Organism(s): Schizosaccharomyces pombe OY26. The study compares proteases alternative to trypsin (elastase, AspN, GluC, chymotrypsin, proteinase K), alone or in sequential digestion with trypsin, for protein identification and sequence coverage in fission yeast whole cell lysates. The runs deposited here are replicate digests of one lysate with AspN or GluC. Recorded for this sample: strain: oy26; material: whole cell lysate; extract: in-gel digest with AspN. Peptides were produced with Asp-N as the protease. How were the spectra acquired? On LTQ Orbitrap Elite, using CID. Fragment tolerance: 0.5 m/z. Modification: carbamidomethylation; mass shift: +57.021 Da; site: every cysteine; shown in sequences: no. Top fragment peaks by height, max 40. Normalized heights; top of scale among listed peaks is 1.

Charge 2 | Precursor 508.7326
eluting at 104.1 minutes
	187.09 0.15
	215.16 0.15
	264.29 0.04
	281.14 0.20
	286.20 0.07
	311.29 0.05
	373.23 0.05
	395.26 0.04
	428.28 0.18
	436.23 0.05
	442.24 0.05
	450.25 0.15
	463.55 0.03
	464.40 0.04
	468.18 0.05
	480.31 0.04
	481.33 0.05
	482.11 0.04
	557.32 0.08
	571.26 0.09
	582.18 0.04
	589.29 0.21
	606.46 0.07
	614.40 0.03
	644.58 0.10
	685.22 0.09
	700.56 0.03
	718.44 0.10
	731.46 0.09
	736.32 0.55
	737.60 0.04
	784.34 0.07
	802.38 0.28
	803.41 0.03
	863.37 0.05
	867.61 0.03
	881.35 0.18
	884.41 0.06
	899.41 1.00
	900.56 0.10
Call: DVASSEFYV, 99%
Mods: none
Calculated mass: 1015.4498 Da
Precursor error: +0.8 ppm
Cleavages seen: 7 of 8
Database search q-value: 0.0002
Organism: Schizosaccharomyces pombe
Observed mass: 1015.451 Da
Order not shown by the fragments: D1-V2
Fragment annotation:
	187.09 0.15 a2
	215.16 0.15 b2
	264.29 0.04 ?
	281.14 0.20 y2
	286.20 0.07 b3
	311.29 0.05 ?
	373.23 0.05 b4
	395.26 0.04 ?
	428.28 0.18 y3
	436.23 0.05 ?
	442.24 0.05 b5-H2O
	450.25 0.15 ?
	463.55 0.03 ?
	464.40 0.04 ?
	468.18 0.05 ?
	480.31 0.04 ?
	481.33 0.05 ?
	482.11 0.04 ?
	557.32 0.08 y4
	571.26 0.09 b6-H2O
	582.18 0.04 ?
	589.29 0.21 b6
	606.46 0.07 ?
	614.40 0.03 ?
	644.58 0.10 ?
	685.22 0.09 ?
	700.56 0.03 ?
	718.44 0.10 b7-H2O
	731.46 0.09 y6
	736.32 0.55 b7
	737.60 0.04 ?
	784.34 0.07 y7-H2O
	802.38 0.28 y7
	803.41 0.03 y7 isotope
	863.37 0.05 ?
	867.61 0.03 ?
	881.35 0.18 b8-H2O
	884.41 0.06 ?
	899.41 1.00 b8
	900.56 0.10 b8 isotope